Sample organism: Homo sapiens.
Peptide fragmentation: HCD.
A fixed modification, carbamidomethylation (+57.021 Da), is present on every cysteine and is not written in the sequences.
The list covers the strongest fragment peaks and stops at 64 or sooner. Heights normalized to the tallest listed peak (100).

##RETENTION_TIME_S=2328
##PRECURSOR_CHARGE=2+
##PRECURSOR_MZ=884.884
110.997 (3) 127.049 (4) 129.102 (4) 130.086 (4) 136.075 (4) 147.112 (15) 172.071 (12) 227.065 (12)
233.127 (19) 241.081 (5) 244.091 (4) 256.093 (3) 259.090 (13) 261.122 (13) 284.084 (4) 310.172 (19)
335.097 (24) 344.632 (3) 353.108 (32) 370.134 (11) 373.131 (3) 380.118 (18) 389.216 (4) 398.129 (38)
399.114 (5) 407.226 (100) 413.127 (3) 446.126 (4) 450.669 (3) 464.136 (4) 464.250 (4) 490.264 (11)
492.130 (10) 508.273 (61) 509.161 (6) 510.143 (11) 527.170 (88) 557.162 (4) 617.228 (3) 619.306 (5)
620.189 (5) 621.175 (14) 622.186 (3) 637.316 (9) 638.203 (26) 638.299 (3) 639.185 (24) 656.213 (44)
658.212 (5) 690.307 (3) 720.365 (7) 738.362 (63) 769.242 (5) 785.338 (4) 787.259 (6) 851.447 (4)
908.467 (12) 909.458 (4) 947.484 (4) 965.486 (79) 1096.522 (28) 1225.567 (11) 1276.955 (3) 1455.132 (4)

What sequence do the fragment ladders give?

The precursor's neutral mass is 1767.753 Da, given m/z 884.884 and charge 2+.

In the y series, reading runs from the C-terminus and begins at water plus a proton (19.018):
y1 147.112: +128.094 = K
y2 310.172: +163.060 = Y
y3 407.226: +97.054 = P
y4 508.273: +101.047 = T
y5 637.316: +129.043 = a gap consistent with E
y6 738.362: +101.046 = T
y7 851.447: +113.085 = L/I
y8 908.467: +57.020 = G
y9 965.486: +57.019 = G
y10 1096.522: +131.036 = M
y11 1225.567: +129.045 = E
Spacing between the final y ion and MH+: 543.19 = an unresolved gap

Together the steps give <543.19>EMGGLT<129.043>TPYK, with each open stretch written as its mass. L is written for L/I.

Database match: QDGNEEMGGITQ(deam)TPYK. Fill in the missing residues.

543.19 Da is QDGNE, whose residues add up to 543.193.
129.043 Da is Q(deam), whose residues add up to 129.043.
The peptide's calculated mass is 1767.762 Da.

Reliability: 0.99
Fragment ions: 129.102 [y1-H2O], 130.086 [y1-NH3], 136.075 [imm(Y)], 147.112 [y1], 172.071 [int. GN], 227.065 [b2-NH3], 233.127 [int. PY-CO], 241.081 [int. EE-H2O], 244.091 [b2], 259.090 [int. EE], 261.122 [int. PY], 284.084 [b3-NH3], 310.172 [y2], 373.131 [int. NEE], 389.216 [y3-H2O], 398.129 [b4-NH3], 407.226 [y3], 490.264 [y4-H2O], 508.273 [y4], 527.170 [b5-NH3], 619.306 [y5-H2O], 637.316 [y5], 656.213 [b6-NH3], 738.362 [y6], 787.259 [b7-NH3], 851.447 [y7], 908.467 [y8], 947.484 [y9-H2O], 965.486 [y9], 1096.522 [y10], 1225.567 [y11]